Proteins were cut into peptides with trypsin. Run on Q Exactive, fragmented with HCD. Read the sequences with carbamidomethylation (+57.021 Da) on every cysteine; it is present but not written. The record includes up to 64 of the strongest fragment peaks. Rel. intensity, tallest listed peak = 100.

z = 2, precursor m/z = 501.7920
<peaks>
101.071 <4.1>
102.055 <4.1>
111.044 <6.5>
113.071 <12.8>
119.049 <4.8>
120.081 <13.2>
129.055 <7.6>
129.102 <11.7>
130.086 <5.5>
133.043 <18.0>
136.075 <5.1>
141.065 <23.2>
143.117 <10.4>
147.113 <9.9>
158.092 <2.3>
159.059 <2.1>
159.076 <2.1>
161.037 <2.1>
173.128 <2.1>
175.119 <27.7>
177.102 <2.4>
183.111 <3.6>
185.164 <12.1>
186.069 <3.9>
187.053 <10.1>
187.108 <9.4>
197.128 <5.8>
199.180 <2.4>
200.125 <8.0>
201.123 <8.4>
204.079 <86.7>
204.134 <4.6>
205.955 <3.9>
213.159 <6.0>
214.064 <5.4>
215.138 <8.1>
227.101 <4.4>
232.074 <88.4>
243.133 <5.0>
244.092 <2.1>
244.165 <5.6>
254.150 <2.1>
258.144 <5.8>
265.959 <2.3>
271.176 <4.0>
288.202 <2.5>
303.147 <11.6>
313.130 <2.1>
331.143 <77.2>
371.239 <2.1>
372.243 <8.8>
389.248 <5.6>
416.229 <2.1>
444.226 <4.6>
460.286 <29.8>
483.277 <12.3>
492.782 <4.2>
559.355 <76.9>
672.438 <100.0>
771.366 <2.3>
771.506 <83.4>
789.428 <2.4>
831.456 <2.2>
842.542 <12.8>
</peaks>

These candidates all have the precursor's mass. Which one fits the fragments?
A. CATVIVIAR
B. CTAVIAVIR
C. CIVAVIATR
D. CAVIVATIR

D = CAVIVATIR. Matched b and y ions stand at 4 for A, 3 for B, 5 for C and 11 for D.

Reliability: 0.99
Fragment ions: a1 133.043 | y1-NH3 158.092 | y1 175.119 | internal VI-CO 185.164 | internal TI-H2O 197.128 | a2 204.079 | internal VI 213.159 | b2-H2O 214.064 | internal TI 215.138 | b2 232.074 | y2-NH3 271.176 | y2 288.202 | a3 303.147 | b3-H2O 313.130 | b3 331.143 | y3-H2O 371.239 | y3 389.248 | a4 416.229 | b4 444.226 | y4 460.286 | prec-H2O^2 492.782 | y5 559.355 | y6 672.438 | y7 771.506 | y8 842.542